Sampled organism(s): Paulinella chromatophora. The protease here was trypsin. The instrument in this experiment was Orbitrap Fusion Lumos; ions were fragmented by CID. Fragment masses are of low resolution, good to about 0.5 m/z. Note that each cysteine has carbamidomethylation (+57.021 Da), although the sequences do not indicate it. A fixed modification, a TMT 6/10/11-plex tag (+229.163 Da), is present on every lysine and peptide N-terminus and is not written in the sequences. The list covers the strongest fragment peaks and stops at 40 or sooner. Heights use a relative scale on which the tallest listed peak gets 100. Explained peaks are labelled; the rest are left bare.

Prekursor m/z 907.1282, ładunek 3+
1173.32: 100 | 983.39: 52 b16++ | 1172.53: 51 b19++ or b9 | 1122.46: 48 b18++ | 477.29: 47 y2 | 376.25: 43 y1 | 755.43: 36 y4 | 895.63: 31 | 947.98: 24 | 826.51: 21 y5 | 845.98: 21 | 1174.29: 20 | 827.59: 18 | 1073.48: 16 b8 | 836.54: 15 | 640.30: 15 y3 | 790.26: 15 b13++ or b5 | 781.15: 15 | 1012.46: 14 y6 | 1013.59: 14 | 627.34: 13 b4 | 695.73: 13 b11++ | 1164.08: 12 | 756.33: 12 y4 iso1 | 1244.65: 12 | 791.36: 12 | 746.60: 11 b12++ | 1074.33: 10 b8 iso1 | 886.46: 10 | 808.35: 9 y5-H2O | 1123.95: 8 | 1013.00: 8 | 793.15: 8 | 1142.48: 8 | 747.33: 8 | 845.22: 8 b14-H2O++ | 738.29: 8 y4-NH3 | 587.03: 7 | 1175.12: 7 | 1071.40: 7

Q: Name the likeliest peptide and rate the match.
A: GQLVYDPAVAM(+15.99)TSEWADYTK
Confidence: 98%
Competing matches: nothing close

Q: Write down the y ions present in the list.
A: y1, y2, y3, y4, y5 and y6.

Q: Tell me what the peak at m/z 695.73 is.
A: The peak at m/z 695.73 is the ion b11++, which here means the first 11 residues (GQLVYDPAVAM), charge 2+.

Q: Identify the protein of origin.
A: Fructose-1,6-bisphosphatase/sedoheptulose-1,7-bis phosphatase (glpX, B1X448), residues 230 to 249 (shared; other genes: 1).